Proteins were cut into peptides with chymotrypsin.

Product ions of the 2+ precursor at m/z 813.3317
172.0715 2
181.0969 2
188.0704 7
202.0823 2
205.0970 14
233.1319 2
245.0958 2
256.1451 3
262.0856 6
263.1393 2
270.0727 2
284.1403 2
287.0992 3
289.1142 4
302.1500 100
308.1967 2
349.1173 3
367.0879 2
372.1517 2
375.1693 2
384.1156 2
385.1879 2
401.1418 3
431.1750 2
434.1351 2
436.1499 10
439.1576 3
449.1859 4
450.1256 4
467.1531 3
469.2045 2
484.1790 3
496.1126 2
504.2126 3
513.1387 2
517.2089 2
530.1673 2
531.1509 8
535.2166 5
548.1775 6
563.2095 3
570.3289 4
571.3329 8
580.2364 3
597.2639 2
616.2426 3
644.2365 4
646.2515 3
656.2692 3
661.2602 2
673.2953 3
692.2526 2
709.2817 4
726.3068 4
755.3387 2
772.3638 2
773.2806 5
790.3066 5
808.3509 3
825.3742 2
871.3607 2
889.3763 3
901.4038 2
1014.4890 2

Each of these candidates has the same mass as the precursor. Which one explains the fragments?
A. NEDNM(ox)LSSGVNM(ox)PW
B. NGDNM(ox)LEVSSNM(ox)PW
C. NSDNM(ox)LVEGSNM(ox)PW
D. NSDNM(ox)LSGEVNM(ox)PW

Choose B, NGDNM(ox)LEVSSNM(ox)PW. Per candidate, the matched b and y ions number 3 for A, 10 for B, 4 for C and 4 for D.

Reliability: 99%
Fragment assignments:
302.1500 y2
205.0970 y1
436.1499 int SSNM(ox)
531.1509 b5-NH3
262.0856 int NM(ox)
548.1775 b5
790.3066 b7
773.2806 b7-NH3
449.1859 y3
289.1142 int SSN
726.3068 b7-CH4SO
644.2365 b6-NH3
889.3763 b8
504.2126 int NM(ox)LE
673.2953 y6-CH4SO
349.1173 int SNM(ox)
287.0992 b3
484.1790 b5-CH4SO
401.1418 b4
661.2602 b6
434.1351 int GDNM(ox)
431.1750 y3-H2O
284.1403 y2-H2O
901.4038 y8-CH4SO
597.2639 b6-CH4SO
270.0727 b3-NH3
384.1156 b4-NH3
172.0715 b2
871.3607 b8-H2O
772.3638 y7-CH4SO
1014.4890 y9-CH4SO
245.0958 int M(ox)P
825.3742 b8-CH4SO
385.1879 y3-CH4SO
375.1693 int NM(ox)L
202.0823 int SN
530.1673 b5-H2O